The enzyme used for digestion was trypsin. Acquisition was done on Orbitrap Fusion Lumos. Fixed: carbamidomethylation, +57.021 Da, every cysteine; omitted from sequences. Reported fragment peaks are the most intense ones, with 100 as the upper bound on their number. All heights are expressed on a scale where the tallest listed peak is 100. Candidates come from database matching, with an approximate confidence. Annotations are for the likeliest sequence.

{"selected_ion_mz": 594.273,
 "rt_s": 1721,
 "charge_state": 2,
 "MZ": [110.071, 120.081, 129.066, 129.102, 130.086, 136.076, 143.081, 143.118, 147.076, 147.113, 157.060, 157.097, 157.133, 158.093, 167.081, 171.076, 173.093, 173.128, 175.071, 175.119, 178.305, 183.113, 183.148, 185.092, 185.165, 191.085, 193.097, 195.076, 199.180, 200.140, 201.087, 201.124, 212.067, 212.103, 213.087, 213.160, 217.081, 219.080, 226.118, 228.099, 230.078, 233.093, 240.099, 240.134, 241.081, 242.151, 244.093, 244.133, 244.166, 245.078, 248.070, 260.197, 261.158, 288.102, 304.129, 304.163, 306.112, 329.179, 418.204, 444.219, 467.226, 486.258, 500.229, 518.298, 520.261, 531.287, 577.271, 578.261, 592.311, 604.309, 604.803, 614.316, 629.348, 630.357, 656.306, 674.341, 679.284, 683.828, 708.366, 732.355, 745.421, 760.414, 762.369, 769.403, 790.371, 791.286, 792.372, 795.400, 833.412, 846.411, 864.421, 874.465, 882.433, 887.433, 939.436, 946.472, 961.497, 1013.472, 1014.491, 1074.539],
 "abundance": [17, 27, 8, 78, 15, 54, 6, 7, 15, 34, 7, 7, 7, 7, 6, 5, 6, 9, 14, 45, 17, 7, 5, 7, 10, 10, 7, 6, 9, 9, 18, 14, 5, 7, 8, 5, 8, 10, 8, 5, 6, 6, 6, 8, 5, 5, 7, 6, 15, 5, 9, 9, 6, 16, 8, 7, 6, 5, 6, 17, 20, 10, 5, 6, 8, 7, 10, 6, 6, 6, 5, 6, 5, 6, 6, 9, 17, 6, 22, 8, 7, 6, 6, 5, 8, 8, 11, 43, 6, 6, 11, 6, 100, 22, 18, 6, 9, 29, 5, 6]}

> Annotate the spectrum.
y1 +R (175.119) | y2 +E (304.163) | y3 +Y (467.226) | y5 +LQ (708.366) | y6 +S (795.400) | y7 +S (882.433) | y8 +M (1013.472) | b2 +SS (175.071) | b3 +M (306.112) | y1-NH3 (158.093) | y4-H2O (577.271) | y4-NH3 (578.261) | y7-H2O (864.421) | b2-H2O (157.060) | b3-H2O (288.102) | a2 (147.076) | internal SLQ (329.179) | imm(Y) (136.076)

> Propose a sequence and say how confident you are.
1. SSMSSLQYER (confidence 0.99)

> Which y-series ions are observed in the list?
y1, y2, y3, y5, y6, y7 and y8.

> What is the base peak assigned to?
Peak at m/z 882.433, assigned y7: the last 7 residues (SSLQYER), charge 1+.